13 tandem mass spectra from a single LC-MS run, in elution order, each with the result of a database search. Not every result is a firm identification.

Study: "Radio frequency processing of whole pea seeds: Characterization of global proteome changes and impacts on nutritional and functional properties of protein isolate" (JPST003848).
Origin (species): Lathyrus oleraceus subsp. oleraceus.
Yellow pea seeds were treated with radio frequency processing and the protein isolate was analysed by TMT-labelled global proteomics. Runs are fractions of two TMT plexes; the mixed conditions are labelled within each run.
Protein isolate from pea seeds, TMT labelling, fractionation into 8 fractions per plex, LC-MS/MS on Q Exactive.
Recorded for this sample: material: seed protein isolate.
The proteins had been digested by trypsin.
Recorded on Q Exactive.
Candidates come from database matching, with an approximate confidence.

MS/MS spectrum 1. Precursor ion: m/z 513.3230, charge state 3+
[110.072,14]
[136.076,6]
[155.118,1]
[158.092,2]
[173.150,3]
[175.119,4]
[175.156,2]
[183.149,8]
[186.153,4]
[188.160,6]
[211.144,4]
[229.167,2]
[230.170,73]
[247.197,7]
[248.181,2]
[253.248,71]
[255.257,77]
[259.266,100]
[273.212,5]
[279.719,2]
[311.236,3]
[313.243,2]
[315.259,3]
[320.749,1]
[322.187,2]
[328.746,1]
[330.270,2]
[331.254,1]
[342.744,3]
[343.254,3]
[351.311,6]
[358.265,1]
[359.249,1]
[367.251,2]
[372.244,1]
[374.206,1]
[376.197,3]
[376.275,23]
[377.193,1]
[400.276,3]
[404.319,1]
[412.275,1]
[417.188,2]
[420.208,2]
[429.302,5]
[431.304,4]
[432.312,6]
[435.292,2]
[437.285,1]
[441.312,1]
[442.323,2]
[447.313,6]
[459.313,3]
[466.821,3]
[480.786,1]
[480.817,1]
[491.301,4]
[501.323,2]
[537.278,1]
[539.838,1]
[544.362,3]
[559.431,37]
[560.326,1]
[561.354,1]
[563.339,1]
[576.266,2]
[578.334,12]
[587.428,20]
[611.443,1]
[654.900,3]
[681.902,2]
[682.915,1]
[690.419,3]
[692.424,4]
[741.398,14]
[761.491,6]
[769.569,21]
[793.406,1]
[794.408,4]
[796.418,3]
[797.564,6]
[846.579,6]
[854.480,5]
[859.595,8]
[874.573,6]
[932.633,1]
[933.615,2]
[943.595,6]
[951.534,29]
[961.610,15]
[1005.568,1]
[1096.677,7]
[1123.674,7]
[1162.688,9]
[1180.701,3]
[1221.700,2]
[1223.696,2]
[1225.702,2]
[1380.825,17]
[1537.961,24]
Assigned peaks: 376.28 [y1]; 491.30 [y2]; 578.33 [y3]; 741.40 [y4]; 854.48 [y5]; 951.53 [y6]; 587.43 [b1]; 342.74 [b2++]; 797.56 [b3]; 480.82 [b4++]; 1162.69 [b6]; 358.27 [y1-H2O]; 359.25 [y1-NH3]; 560.33 [y3-H2O]; 943.60 [b4-NH3]; 559.43 [a1]; 769.57 [a3]; 1537.96 [p]; 374.21 [int. PIY]; 576.27 [int. PIYSN(+0.98)]; 136.08 [imm. Y]; 230.17 [intact tag]
Top hit: (+229.16)-K(+229.16)PIYSN(+0.98)K(+229.16) (99%)
Modified residues: a TMT 6/10/11-plex tag on the N-terminus, a TMT 6/10/11-plex tag on K1, deamidation on N6 and a TMT 6/10/11-plex tag on K7 | Backbone bonds with an ion: 6 of 6 | From protein: Cupin type-1 domain-containing protein (KIW84_056028, A0A9D4X1R0) | Neutral mass: 1536.947 Da

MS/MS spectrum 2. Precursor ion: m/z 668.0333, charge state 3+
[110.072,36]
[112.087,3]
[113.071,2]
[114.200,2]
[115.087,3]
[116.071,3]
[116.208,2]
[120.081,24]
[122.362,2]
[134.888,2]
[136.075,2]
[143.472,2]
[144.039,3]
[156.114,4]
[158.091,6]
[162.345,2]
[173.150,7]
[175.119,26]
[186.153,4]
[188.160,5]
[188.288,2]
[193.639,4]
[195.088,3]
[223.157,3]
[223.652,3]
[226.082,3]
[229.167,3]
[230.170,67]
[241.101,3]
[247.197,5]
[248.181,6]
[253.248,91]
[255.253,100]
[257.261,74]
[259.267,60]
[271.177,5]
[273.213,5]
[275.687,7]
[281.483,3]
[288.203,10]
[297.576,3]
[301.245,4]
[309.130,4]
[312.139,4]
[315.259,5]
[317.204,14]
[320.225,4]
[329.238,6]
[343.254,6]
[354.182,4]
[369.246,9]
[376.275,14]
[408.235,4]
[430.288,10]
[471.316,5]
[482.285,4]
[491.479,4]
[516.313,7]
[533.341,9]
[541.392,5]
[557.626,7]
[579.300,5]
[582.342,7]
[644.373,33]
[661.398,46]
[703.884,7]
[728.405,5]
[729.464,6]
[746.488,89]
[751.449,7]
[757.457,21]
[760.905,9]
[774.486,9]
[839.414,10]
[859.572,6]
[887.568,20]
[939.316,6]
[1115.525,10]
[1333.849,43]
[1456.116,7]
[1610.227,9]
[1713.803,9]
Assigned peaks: 175.12 [y1]; 288.20 [y2]; 482.29 [y4]; 839.41 [y7]; 1115.53 [y9]; 193.64 [b1++]; 533.34 [b2]; 661.40 [b3]; 774.49 [b4]; 887.57 [b5]; 582.34 [b7++]; 703.88 [b9++]; 760.91 [b10++]; 158.09 [y1-NH3]; 271.18 [y2-NH3]; 408.24 [y3-NH3]; 579.30 [y5-NH3]; 354.18 [y6-H2O++]; 516.31 [b2-NH3]; 644.37 [b3-NH3]; 757.46 [b4-NH3]; 746.49 [a4]; 859.57 [a5]; 309.13 [int. NGH]; 110.07 [imm. H]; 112.09 [imm. R-NH3]; 120.08 [imm. F]; 230.17 [intact tag]
Top hit: (+229.16)-RFQLLFENENGHIR (75%)
Neutral mass: 2001.078 Da

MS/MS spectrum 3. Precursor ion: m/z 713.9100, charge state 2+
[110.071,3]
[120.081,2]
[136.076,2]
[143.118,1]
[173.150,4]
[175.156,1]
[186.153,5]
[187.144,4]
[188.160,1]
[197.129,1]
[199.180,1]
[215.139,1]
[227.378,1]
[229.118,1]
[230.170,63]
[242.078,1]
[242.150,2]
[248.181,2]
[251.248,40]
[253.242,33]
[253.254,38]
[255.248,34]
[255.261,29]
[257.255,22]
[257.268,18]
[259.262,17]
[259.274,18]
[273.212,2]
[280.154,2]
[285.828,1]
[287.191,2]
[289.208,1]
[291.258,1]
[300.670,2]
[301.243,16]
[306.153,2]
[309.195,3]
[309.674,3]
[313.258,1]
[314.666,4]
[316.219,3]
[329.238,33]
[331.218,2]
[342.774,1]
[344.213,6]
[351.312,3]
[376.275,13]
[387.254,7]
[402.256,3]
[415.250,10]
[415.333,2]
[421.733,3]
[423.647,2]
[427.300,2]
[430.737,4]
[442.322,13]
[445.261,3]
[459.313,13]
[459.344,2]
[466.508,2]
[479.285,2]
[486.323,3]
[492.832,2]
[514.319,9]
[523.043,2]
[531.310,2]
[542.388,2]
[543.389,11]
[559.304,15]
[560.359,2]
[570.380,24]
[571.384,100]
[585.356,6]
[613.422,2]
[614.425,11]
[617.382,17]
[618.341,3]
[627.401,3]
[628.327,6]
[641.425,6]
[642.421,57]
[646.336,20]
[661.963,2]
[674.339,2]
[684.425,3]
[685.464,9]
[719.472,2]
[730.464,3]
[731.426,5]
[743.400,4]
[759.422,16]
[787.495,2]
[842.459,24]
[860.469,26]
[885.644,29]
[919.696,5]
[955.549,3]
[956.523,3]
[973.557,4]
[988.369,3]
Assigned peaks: 376.28 [y1]; 479.29 [y2]; 743.40 [y4]; 842.46 [y5]; 421.73 [y5++]; 344.21 [b1]; 415.25 [b2]; 514.32 [b3]; 585.36 [b4]; 684.43 [b5]; 316.22 [a1]; 387.25 [a2]; 486.32 [a3]; 136.08 [imm. Y]; 230.17 [intact tag]
Top hit: [+229.1629]-NAVAVTYCK[+229.1629] (70%)
Neutral mass: 1425.805 Da

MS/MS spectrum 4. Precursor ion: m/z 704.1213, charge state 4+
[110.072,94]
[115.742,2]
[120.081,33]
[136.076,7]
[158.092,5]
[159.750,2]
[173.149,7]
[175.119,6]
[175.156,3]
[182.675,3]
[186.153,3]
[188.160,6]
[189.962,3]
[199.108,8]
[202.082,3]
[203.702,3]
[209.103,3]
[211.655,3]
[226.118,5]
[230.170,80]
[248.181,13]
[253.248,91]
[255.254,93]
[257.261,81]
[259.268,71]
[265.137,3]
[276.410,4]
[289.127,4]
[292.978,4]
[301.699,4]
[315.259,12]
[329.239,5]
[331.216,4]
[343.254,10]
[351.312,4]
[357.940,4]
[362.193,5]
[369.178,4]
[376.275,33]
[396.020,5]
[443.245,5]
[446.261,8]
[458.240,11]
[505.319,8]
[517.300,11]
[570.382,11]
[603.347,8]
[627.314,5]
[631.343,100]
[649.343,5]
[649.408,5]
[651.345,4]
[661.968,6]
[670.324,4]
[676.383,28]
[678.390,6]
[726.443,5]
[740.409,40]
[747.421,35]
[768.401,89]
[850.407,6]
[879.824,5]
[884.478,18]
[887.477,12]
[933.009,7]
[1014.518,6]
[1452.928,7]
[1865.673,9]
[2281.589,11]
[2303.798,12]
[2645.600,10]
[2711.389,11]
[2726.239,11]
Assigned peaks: 376.28 [y1]; 505.32 [y2]; 676.38 [y4]; 747.42 [y5]; 884.48 [y6]; 343.25 [b1]; 446.26 [b2]; 517.30 [b3]; 631.34 [b4]; 768.40 [b5]; 458.24 [b6++]; 1014.52 [y16-H2O++]; 315.26 [a1]; 603.35 [a4]; 740.41 [a5]; 110.07 [imm. H]; 120.08 [imm. F]; 230.17 [intact tag]
Top hit: [+229.1629]-ICANHFIIPTM[+15.9949]SVQEHAGNEK[+229.1629] (80%); [+229.1629]-ICANHFIIP[+15.9949]TMSVQEHAGNEK[+229.1629] (10%)
From protein: Ran-binding protein 1 c (KIW84_065127, A0A9D4WEG6) | Neutral mass: 2812.456 Da

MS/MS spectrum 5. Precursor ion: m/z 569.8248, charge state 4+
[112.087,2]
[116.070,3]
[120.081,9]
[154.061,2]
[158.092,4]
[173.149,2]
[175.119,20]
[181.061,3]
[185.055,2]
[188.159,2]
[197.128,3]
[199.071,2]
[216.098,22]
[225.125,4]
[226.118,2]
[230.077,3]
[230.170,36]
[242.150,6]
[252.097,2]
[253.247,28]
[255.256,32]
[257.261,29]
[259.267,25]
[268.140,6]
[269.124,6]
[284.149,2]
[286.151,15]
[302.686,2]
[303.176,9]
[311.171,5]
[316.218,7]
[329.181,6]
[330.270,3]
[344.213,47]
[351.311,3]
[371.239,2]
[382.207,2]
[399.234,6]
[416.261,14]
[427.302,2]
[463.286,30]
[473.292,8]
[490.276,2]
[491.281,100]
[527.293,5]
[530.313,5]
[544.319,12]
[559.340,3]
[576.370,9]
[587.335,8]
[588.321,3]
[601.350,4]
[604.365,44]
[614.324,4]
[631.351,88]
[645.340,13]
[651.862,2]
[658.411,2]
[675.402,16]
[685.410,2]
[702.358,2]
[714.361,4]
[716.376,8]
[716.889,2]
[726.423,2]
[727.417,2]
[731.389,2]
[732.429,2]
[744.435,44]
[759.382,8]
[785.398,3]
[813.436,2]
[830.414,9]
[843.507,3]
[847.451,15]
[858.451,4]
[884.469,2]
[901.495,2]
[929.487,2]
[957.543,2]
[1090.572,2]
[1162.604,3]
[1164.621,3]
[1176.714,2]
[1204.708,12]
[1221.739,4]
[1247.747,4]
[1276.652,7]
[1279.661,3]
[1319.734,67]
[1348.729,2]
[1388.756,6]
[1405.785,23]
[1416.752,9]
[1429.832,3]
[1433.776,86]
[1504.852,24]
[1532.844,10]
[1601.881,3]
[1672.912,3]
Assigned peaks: 175.12 [y1]; 303.18 [y2]; 416.26 [y3]; 544.32 [y4]; 631.35 [y5]; 744.44 [y6]; 843.51 [y7]; 957.54 [y8]; 1429.83 [y10]; 1601.88 [y12]; 1672.91 [y13]; 344.21 [b1]; 491.28 [b2]; 604.37 [b3]; 675.40 [b4]; 732.43 [b5]; 847.45 [b6]; 1204.71 [b7]; 1319.73 [b8]; 1433.78 [b9]; 1532.84 [b10]; 158.09 [y1-NH3]; 286.15 [y2-NH3]; 399.23 [y3-NH3]; 527.29 [y4-NH3]; 614.32 [y5-NH3]; 726.42 [y6-H2O]; 587.34 [b3-NH3]; 651.86 [b8-NH3++]; 1416.75 [b9-NH3]; 316.22 [a1]; 463.29 [a2]; 576.37 [a3]; 1176.71 [a7]; 1405.79 [a9]; 1504.85 [a10]; 216.10 [int. SQ]; 230.08 [int. DN]; 242.15 [int. QI]; 311.17 [int. ISQ-H2O]; 329.18 [int. ISQ]; 473.29 [int. DK(+229.16)]; 530.31 [int. GDK(+229.16)]; 588.32 [int. DK(+229.16)D]; 601.35 [int. AGDK(+229.16)]; 645.34 [int. GDK(+229.16)D]; 702.36 [int. DK(+229.16)DN]; 112.09 [imm. R-NH3]; 120.08 [imm. F]; 230.17 [intact tag]
Top hit: (+229.16)-NFLAGDK(+229.16)DNVISQIQR (99%)
Modified residues: a TMT 6/10/11-plex tag on the N-terminus and a TMT 6/10/11-plex tag on K7 | Backbone bonds with an ion: 15 of 15 | From protein: Cupin type-1 domain-containing protein (KIW84_056125, A0A9D5AGJ1) | Neutral mass: 2275.270 Da

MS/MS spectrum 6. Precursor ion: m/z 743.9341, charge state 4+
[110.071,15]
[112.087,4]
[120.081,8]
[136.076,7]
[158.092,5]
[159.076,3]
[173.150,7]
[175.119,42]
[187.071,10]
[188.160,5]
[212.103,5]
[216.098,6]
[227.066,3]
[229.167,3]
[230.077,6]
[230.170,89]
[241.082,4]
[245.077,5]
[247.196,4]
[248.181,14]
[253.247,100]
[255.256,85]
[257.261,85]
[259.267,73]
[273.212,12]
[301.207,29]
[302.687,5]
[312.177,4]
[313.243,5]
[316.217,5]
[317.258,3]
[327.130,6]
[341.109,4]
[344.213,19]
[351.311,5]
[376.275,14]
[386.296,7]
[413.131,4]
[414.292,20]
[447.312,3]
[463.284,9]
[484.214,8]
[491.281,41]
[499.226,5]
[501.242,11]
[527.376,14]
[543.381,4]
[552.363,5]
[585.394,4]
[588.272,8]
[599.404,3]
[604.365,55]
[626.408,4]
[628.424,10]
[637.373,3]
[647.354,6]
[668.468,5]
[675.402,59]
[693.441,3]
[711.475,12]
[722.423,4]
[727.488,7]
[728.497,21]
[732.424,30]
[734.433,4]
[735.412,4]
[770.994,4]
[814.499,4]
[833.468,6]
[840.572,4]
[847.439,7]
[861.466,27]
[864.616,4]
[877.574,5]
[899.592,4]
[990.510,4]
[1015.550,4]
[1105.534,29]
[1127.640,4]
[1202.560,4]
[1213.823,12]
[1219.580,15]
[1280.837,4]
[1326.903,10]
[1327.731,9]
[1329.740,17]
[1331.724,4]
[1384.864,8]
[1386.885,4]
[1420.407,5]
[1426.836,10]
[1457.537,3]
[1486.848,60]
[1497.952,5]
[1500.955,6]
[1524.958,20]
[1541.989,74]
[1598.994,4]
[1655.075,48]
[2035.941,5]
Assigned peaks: 376.28 [y1]; 728.50 [y4]; 344.21 [b1]; 491.28 [b2]; 604.37 [b3]; 675.40 [b4]; 833.47 [b17+++]; 711.48 [y4-NH3]; 316.22 [a1]; 463.28 [a2]; 112.09 [imm. R-NH3]; 120.08 [imm. F]; 230.17 [intact tag]
Top hit: (+229.16)-NFLAWK(+229.16)EDNVISQIQRPVK(+229.16) (40%)
Neutral mass: 2971.707 Da

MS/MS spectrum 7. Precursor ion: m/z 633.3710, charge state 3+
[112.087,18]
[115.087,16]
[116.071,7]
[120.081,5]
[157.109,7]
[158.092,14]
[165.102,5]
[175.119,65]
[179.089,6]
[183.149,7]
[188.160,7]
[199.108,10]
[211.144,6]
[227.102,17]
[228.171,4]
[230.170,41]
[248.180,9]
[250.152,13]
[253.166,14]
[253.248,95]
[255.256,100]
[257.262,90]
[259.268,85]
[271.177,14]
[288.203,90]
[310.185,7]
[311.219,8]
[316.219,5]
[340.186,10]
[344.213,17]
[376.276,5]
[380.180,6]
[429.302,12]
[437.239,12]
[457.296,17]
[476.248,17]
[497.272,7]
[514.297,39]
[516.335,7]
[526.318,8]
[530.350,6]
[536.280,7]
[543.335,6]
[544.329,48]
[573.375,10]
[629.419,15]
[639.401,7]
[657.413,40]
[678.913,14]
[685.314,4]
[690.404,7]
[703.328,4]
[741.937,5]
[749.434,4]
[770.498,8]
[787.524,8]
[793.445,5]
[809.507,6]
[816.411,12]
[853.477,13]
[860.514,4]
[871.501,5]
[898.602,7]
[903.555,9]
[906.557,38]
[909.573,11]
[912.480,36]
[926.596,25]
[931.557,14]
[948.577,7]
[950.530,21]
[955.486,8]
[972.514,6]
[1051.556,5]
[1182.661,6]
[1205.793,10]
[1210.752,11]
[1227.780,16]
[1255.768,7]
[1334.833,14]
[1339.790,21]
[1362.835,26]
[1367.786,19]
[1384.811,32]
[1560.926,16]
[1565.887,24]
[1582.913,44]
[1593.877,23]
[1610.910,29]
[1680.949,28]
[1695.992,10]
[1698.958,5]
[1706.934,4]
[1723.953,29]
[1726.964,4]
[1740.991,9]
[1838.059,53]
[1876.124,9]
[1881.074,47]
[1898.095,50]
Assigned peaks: no ion series assigned
Top hit: unidentified
Neutral mass: 1897.091 Da

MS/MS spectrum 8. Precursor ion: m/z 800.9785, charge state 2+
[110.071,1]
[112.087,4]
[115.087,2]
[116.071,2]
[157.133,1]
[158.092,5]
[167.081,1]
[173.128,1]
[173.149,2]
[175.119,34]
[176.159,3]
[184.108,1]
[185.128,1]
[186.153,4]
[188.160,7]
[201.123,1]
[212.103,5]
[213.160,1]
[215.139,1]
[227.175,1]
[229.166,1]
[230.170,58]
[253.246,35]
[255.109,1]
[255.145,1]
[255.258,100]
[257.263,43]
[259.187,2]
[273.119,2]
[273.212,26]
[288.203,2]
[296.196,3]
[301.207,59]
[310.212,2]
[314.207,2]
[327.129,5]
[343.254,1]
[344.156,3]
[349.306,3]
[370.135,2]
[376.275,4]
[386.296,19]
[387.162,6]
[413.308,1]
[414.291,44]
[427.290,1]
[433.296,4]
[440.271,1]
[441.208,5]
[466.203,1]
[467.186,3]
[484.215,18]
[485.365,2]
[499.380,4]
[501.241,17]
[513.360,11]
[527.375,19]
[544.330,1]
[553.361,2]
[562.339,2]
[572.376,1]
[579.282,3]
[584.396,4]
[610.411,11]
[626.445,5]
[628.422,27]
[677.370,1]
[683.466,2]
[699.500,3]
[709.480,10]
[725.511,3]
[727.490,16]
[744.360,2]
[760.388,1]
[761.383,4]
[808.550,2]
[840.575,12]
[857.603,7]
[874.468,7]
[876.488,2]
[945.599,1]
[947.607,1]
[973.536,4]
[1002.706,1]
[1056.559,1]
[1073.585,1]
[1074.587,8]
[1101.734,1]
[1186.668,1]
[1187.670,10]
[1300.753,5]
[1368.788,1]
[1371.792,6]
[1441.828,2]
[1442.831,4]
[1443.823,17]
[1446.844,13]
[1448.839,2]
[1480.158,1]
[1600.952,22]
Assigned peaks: no ion series assigned
Top hit: unknown
Neutral mass: 1599.942 Da

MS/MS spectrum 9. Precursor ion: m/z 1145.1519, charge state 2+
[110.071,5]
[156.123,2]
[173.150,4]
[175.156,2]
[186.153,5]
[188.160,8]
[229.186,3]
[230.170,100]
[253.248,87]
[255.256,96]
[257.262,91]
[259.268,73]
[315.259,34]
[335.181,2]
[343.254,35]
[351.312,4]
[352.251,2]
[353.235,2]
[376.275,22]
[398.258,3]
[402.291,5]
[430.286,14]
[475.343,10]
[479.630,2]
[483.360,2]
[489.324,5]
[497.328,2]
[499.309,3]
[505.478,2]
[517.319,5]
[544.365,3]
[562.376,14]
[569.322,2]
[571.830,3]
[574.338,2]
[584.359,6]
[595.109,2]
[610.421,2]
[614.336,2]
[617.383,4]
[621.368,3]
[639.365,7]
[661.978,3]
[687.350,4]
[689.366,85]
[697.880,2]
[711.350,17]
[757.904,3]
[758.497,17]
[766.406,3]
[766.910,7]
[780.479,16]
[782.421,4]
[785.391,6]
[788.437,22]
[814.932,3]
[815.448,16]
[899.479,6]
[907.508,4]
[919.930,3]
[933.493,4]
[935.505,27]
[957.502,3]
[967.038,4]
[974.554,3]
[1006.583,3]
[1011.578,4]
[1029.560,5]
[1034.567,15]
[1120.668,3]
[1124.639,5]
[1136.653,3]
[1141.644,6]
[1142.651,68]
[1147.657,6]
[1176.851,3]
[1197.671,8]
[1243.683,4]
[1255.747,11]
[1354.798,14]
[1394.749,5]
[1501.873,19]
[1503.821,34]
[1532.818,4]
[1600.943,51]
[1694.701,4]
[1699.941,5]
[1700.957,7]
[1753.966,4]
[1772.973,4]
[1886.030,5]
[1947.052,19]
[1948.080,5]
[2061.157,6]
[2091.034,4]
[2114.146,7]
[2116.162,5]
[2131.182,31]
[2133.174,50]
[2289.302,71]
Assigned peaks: no ion series assigned
Top hit: unassigned
Neutral mass: 2288.289 Da

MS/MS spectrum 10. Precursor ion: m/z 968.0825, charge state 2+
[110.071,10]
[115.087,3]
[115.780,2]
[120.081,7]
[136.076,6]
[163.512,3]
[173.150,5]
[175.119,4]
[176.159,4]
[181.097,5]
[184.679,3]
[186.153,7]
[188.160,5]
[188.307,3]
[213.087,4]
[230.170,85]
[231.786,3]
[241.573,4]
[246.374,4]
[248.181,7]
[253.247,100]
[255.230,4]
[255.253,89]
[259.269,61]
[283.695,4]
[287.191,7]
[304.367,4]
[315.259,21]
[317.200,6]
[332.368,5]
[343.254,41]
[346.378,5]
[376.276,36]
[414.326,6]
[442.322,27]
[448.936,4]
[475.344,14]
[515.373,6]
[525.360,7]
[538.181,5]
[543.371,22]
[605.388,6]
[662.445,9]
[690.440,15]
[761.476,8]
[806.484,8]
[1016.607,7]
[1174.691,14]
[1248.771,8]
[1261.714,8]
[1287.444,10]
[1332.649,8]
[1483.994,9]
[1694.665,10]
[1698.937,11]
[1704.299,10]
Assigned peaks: 376.28 [y1]; 475.34 [y2]; 806.48 [y5]; 1174.69 [y9]; 343.25 [b1]; 442.32 [b2]; 543.37 [b3]; 690.44 [b4]; 761.48 [b5]; 1016.61 [b8]; 525.36 [b3-H2O]; 315.26 [a1]; 414.33 [a2]; 515.37 [a3]; 662.45 [a4]; 120.08 [imm. F]; 230.17 [intact tag]
Top hit: (+229.16)-LVTFAPTGLTTEVK(+229.16) (99%)
Modified residues: a TMT 6/10/11-plex tag on the N-terminus and a TMT 6/10/11-plex tag on K14 | Backbone bonds with an ion: 9 of 13 | Neutral mass: 1934.150 Da

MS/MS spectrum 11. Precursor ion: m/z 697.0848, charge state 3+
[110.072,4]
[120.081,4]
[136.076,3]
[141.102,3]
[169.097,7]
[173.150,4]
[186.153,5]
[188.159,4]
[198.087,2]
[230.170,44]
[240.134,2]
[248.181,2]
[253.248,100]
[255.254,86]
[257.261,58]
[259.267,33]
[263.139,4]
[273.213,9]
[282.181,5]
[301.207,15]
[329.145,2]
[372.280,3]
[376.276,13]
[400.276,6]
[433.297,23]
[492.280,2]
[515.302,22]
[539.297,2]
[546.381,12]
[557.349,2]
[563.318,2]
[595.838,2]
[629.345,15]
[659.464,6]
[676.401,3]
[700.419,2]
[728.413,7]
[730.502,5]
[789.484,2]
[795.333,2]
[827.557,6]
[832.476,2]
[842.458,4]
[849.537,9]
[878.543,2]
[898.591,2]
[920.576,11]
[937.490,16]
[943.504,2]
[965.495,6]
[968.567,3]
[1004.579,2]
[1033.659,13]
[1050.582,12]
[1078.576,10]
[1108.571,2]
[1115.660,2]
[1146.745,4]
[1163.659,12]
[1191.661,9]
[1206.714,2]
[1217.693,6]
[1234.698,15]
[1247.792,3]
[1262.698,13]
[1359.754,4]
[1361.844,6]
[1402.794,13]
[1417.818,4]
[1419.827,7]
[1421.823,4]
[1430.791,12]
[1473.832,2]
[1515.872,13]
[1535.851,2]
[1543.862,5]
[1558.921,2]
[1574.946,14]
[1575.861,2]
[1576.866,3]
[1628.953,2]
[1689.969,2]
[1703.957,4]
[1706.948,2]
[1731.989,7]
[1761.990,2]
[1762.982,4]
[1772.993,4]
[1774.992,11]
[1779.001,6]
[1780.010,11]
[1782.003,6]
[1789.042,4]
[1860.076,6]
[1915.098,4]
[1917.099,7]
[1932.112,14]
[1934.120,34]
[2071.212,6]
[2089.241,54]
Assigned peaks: no ion series assigned
Top hit: unknown
Neutral mass: 2088.233 Da

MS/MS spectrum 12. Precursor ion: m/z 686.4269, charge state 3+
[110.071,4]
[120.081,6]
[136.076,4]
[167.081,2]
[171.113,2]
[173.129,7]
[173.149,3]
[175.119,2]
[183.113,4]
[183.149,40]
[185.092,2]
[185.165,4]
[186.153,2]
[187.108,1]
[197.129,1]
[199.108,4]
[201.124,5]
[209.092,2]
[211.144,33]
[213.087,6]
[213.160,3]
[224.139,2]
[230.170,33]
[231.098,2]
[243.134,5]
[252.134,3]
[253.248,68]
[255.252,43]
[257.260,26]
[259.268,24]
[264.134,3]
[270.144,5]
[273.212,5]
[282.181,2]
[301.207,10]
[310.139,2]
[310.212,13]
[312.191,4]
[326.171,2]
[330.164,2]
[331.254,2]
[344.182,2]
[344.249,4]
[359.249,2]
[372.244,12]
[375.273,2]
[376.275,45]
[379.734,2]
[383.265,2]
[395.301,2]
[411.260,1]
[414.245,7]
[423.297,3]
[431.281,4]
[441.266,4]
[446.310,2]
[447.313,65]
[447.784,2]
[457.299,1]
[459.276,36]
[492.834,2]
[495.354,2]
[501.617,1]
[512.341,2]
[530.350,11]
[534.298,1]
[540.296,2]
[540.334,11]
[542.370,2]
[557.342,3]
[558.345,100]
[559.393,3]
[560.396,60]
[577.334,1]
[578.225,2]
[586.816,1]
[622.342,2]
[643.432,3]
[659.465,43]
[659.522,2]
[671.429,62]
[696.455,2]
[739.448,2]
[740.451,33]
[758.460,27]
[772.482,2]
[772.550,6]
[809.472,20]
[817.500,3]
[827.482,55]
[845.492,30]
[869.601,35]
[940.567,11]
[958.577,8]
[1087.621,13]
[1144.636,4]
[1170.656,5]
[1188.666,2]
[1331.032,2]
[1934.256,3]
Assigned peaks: 376.28 [y1]; 447.31 [y2]; 560.40 [y3]; 659.47 [y4]; 772.55 [y5]; 869.60 [y6]; 301.21 [b1]; 372.24 [b2]; 459.28 [b3]; 558.35 [b4]; 671.43 [b5]; 758.46 [b6]; 845.49 [b7]; 958.58 [b8]; 1087.62 [b9]; 1188.67 [b10]; 359.25 [y1-NH3]; 441.27 [b3-H2O]; 540.33 [b4-H2O]; 740.45 [b6-H2O]; 827.48 [b7-H2O]; 940.57 [b8-H2O]; 1170.66 [b10-H2O]; 273.21 [a1]; 344.25 [a2]; 431.28 [a3]; 530.35 [a4]; 643.43 [a5]; 817.50 [a7]; 171.11 [int. TP-CO]; 173.13 [int. LS-CO]; 183.11 [int. LS-H2O]; 183.15 [int. PI-CO]; 185.17 [int. VL-CO]; 187.11 [int. SV]; 199.11 [int. TP]; 201.12 [int. LS]; 211.14 [int. PI]; 213.09 [int. ET-H2O]; 213.16 [int. VL]; 231.10 [int. ET]; 243.13 [int. LE]; 310.21 [int. PIV]; 312.19 [int. TPI]; 326.17 [int. LET-H2O]; 330.16 [int. SLE]; 344.18 [int. LET]; 411.26 [int. TPIV]; 423.30 [int. PIVL]; 230.17 [intact tag]
Top hit: (+229.16)-AASVLSSLETPIVLAK(+229.16) (75%)
Neutral mass: 2056.259 Da

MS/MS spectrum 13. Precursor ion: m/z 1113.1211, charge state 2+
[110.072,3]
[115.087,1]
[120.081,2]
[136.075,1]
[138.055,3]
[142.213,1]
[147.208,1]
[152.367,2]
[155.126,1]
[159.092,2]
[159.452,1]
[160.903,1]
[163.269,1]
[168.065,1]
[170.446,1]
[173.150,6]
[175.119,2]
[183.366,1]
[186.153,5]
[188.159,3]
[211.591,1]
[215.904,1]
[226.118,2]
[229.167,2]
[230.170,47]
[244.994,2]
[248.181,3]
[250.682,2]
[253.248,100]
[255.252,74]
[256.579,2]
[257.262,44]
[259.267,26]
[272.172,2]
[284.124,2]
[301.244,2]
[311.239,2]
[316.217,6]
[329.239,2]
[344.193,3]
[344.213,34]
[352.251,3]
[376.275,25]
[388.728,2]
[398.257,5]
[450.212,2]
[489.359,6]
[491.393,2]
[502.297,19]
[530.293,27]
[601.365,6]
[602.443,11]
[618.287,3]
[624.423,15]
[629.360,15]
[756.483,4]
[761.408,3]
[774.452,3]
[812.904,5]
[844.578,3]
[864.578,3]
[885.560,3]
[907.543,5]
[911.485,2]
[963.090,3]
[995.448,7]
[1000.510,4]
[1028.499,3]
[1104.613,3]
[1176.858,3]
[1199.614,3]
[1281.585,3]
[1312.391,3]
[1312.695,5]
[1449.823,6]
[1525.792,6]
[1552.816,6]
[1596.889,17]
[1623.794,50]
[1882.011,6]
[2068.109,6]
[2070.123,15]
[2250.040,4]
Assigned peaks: 376.28 [y1]; 489.36 [y2]; 602.44 [y3]; 885.56 [y6]; 1449.82 [y11]; 1596.89 [y12]; 1882.01 [y14]; 344.21 [b1]; 530.29 [b2]; 629.36 [b3]; 1028.50 [b6]; 1623.79 [b12]; 316.22 [a1]; 502.30 [a2]; 601.37 [a3]; 1000.51 [a6]; 1104.61 [p-NH3++]; 284.12 [int. PAD]; 120.08 [imm. F]; 159.09 [imm. W]; 230.17 [intact tag]
Top hit: (+229.16)-NWVFTEQALPADLIK(+229.16) plus a sodium ion in place of a proton (+21.982 Da), site not determined (90%)
Neutral mass: 2224.228 Da